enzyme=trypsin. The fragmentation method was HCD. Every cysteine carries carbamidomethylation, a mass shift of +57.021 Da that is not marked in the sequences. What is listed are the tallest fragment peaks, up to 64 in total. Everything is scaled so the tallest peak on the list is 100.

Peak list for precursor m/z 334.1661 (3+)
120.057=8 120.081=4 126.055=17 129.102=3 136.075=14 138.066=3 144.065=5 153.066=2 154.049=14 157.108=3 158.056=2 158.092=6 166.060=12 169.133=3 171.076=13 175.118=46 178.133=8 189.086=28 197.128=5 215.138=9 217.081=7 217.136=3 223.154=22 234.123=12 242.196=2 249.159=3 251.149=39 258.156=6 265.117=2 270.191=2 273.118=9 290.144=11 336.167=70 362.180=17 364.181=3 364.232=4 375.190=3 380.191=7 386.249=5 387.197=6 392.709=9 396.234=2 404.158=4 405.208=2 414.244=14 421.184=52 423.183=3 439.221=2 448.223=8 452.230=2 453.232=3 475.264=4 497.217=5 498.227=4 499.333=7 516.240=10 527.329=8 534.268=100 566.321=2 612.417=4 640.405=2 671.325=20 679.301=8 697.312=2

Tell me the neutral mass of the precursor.
Take the m/z, subtract 1.00728, multiply what remains by 3, and you get 999.476 Da.

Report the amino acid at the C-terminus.
It is arginine (R).

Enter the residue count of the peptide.
Peptide length = 8 residues.

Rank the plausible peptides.
SELHLMDR
Confidence: 0.99

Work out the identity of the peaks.
157.108 (y1-H2O) | 158.092 (y1-NH3) | 175.118 (y1) | 189.086 (a2) | 217.081 (b2) | 223.154 (internal-LH-CO) | 251.149 (internal-LH) | 273.118 (y2-NH3) | 290.144 (y2) | 336.167 (y5²⁺) | 362.180 (internal-ELH-H2O) | 364.232 (internal-LHL) | 380.191 (internal-ELH) | 392.709 (y6²⁺) | 404.158 (y3-NH3) | 421.184 (y3) | 448.223 (y7-H2O²⁺) | 497.217 (internal-HLMD) | 534.268 (y4) | 671.325 (y5)